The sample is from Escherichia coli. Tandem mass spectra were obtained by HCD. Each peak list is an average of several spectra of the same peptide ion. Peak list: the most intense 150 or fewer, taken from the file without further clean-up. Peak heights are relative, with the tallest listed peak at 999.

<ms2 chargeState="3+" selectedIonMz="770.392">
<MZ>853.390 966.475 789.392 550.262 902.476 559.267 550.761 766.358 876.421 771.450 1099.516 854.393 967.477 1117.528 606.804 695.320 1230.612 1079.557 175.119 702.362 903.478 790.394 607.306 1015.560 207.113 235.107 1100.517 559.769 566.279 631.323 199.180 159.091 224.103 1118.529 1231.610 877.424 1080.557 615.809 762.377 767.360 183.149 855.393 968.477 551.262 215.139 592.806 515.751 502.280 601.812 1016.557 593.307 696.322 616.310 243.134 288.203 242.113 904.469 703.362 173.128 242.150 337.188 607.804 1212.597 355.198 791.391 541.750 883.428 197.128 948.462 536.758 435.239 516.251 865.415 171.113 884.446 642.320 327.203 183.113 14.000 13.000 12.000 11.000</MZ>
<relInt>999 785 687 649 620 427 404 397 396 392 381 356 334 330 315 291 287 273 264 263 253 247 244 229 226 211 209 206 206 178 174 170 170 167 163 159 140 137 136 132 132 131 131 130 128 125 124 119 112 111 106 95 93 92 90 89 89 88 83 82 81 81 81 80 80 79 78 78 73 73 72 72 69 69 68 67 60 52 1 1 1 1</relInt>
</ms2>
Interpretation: YAGQDKVNPGSIILSAEMM(ox)LR - 80% or YAGQDKVNPGSIILSAEM(ox)MLR - 15%
Same sequence; the site is what is uncertain.
Annotated peaks, assuming the first: 175.119 [y1+] | 207.113 [a2+] | 224.103 [PGS-H2O internal] | 235.107 [b2+] | 242.113 [PGS internal] | 288.203 [y2+] | 355.198 [PGSI internal] | 435.239 [y3+] | 502.280 [y4-CH4SO+] | 515.751 [b10++] | 516.251 [b10++ M+1] | 550.262 [b11-H2O++] | 550.761 [b11-H2O++ M+1] | 551.262 [b11-H2O++ M+2] | 559.267 [b11++] | 559.769 [b11++ M+1] | 566.279 [y4+] | 606.804 [b12-H2O++] | 607.306 [b12-H2O++ M+1] | 607.804 [b12-H2O++ M+2] | 615.809 [b12++] | 616.310 [b12++ M+1] | 631.323 [y5-CH4SO+] | 695.320 [y5+] | 696.322 [y5+ M+1] | 702.362 [y6-CH4SO+] | 703.362 [y6-CH4SO+ M+1] | 762.377 [b7+] | 766.358 [y6+] | 767.360 [y6+ M+1] | 789.392 [y7-CH4SO+] | 790.394 [y7-CH4SO+ M+1] | 791.391 [y7-CH4SO+ M+2] | 853.390 [y7+] | 854.393 [y7+ M+1] | 855.393 [y7+ M+2] | 876.421 [b8+] | 877.424 [b8+ M+1] | 902.476 [y8-CH4SO+] | 903.478 [y8-CH4SO+ M+1] | 904.469 [y8-CH4SO+ M+2] | 948.462 [y8-H2O+] | 966.475 [y8+] | 967.477 [y8+ M+1] | 968.477 [y8+ M+2] | 1015.560 [y9-CH4SO+] | 1016.557 [y9-CH4SO+ M+1] | 1079.557 [y9+] | 1080.557 [y9+ M+1] | 1099.516 [b11-H2O+] | 1100.517 [b11-H2O+ M+1] | 1117.528 [b11+] | 1118.529 [b11+ M+1] | 1212.597 [b12-H2O+] | 1230.612 [b12+] | 1231.610 [b12+ M+1]